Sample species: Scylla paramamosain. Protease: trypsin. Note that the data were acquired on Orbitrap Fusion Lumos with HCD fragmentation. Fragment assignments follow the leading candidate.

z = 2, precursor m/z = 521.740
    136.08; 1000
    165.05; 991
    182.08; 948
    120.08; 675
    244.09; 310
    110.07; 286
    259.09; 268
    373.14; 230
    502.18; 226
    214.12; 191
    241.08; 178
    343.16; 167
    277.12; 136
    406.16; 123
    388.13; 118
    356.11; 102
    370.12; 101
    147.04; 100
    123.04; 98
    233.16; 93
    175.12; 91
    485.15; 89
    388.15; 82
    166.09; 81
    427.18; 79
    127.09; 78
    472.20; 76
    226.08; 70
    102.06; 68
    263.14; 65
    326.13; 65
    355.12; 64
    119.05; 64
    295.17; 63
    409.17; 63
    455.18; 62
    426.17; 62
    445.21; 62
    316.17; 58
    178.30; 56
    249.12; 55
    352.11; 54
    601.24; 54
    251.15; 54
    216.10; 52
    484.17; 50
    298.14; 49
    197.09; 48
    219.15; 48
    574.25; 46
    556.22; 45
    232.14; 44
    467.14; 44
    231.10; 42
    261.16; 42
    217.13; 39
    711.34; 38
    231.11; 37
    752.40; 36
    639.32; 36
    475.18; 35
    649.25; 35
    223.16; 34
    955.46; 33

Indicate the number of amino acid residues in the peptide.
Length: 8 residues.

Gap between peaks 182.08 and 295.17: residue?
A gap of 113.09 fits leucine or isoleucine (L/I), residue mass 113.08.

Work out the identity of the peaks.
182.08 y1; 295.17 y2; 214.12 b2; 343.16 b3; 472.20 b4; 601.24 b5; 197.09 b2-NH3; 326.13 b3-NH3; 455.18 b4-NH3; 355.12 int. NEE-H2O; 370.12 int. EEE-H2O; 373.14 int. NEE; 388.13 int. EEE; 388.15 int. EEF-H2O; 406.16 int. EEF; 502.18 int. NEEE; 102.06 E immonium; 120.08 F immonium; 136.08 Y immonium

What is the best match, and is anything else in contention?
VNEEEFIY
Conf.: 0.99

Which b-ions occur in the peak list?
b2, b3, b4 and b5.